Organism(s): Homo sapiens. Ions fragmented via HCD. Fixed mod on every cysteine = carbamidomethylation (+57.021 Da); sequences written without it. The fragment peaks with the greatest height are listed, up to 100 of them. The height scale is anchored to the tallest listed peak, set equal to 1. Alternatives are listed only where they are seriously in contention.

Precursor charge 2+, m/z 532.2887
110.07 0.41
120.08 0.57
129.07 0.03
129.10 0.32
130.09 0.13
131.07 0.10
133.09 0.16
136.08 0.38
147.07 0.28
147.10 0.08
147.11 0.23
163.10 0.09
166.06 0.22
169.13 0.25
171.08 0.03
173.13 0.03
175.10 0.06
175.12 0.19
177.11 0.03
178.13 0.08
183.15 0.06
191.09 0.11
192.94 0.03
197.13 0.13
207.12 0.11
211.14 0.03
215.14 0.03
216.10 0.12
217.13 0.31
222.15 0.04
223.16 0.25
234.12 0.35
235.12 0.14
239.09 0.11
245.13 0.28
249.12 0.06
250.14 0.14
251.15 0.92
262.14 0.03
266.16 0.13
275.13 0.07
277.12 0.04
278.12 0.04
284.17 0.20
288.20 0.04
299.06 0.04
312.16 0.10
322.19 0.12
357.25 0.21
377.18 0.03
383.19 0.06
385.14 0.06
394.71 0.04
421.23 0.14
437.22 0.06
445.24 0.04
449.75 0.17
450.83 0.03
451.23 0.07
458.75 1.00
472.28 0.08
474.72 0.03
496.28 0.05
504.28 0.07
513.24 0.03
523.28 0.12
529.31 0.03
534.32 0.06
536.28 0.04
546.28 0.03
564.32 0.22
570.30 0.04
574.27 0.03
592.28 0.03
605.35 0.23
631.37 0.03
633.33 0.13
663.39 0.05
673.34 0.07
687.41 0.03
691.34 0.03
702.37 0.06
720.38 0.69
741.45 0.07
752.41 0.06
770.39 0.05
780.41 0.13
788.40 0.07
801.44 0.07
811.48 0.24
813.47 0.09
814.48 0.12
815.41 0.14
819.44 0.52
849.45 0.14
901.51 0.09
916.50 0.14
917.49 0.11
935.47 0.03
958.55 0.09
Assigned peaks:
  147.11 y1
  284.17 y2
  421.23 y3
  534.32 y4
  605.35 y5
  720.38 y6
  819.44 y7
  916.50 y8
  458.75 y8++
  245.13 b2
  780.41 b7
  129.10 y1-H2O
  130.09 y1-NH3
  266.16 y2-H2O
  702.37 y6-H2O
  801.44 y7-H2O
  449.75 y8-H2O++
  217.13 a2
  752.41 a7
  523.28 precursor-H2O++
  312.16 internal-PVD
  322.19 internal-ALH
  383.19 internal-PVDA
  437.22 internal-DALH
  110.07 immonium H
  120.08 immonium F
Rank 1: FPVDALHHK, secure
Modifications: none
Molecular formula: C50H74N14O12
Calculated monoisotopic mass: 1062.5611 Da
Precursor mass error: +1.7 ppm
Matched intensity: 45%
Bond coverage: 8 of 8
Source protein: DNA polymerase subunit gamma-2 (POLG2, Q9UHN1)
Species: Homo sapiens
Precursor neutral mass: 1062.563 Da
Residues whose order the peaks leave open: none